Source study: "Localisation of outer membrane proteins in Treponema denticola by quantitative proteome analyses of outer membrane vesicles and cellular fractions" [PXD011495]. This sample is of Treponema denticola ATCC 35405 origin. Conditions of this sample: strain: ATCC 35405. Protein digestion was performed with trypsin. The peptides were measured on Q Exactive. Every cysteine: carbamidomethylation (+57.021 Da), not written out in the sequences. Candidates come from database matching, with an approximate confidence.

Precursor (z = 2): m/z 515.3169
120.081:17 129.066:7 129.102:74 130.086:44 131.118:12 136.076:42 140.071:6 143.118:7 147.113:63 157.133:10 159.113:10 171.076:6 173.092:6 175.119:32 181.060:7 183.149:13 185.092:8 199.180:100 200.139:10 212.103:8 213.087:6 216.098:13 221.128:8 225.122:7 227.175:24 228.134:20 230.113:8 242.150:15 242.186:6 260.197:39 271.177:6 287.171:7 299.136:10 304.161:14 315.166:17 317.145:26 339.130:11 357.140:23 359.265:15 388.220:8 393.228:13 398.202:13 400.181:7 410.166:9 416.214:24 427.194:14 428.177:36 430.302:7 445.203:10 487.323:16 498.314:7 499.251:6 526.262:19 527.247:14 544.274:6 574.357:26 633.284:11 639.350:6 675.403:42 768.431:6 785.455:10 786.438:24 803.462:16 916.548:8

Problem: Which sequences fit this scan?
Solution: ILQTSGAVIK [0.99]

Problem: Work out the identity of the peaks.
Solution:
y1	147.113
y2	260.197
y3	359.265
y4	430.302
y5	487.323
y6	574.357
y7	675.403
y8	803.462
y9	916.548
b2	227.175
y1-H2O	129.102
y1-NH3	130.086
y2-H2O	242.186
y8-H2O	785.455
y8-NH3	786.438
y8-H2O++	393.228
a2	199.180
internal GA	129.066
internal QT-H2O	212.103
internal SGA	216.098
internal GAV	228.134
internal QT	230.113
internal LQ	242.150
internal QTS-H2O	299.136
internal SGAV	315.166
internal QTS	317.145

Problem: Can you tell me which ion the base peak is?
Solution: Ion a2 is the peak at m/z 199.180: the first 2 residues (IL), charge 1+, minus CO.

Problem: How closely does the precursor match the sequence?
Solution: The error is -3.6 ppm, given a calculated m/z of 515.3188.

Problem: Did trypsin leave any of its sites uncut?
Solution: There are none.

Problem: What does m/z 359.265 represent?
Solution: m/z 359.265 is identified as y3, representing the last 3 residues (VIK), charge 1+.